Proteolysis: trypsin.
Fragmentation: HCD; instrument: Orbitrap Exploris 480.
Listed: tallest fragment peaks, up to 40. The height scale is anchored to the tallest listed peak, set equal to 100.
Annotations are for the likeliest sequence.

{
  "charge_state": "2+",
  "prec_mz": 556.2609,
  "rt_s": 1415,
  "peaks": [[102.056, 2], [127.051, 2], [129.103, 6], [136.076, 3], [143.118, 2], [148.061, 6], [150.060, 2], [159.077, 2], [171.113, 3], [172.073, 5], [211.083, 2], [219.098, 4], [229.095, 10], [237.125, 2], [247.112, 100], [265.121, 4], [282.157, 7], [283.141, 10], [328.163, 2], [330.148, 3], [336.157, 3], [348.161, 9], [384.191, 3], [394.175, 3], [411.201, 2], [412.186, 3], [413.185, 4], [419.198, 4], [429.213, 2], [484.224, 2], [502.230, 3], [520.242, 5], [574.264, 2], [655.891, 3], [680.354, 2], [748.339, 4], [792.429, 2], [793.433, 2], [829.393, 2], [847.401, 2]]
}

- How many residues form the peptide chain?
  The peptide is 11 residues long.

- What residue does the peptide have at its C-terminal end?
  Methionine (M).

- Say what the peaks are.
  150.060 is y_1 +M; 247.112 is y_2 +P; 348.161 is y_3 +T; 520.242 is y_5 +AT; 172.073 is b_2 +GN; 229.095 is b_3 +G; 328.163 is b_4 +V; 429.213 is b_5 +T; 330.148 is y_3-H2O; 211.083 is b_3-H2O; 411.201 is b_5-H2O; 412.186 is b_5-NH3; 574.264 is b_6-H2O; 847.401 is b_9-H2O; 237.125 is int TY-CO; 265.121 is int TY; 336.157 is int TYA; 136.076 is Y immonium

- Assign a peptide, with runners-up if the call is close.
  GNGVTYATTPM (confident, 99%)

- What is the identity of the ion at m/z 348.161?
  For m/z 348.161, the assignment is y_3: the last 3 residues (TPM), charge 1+.

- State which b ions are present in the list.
  b2, b3, b4 and b5.

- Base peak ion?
  The peak at m/z 247.112 is the ion y_2, which here means the last 2 residues (PM), charge 1+.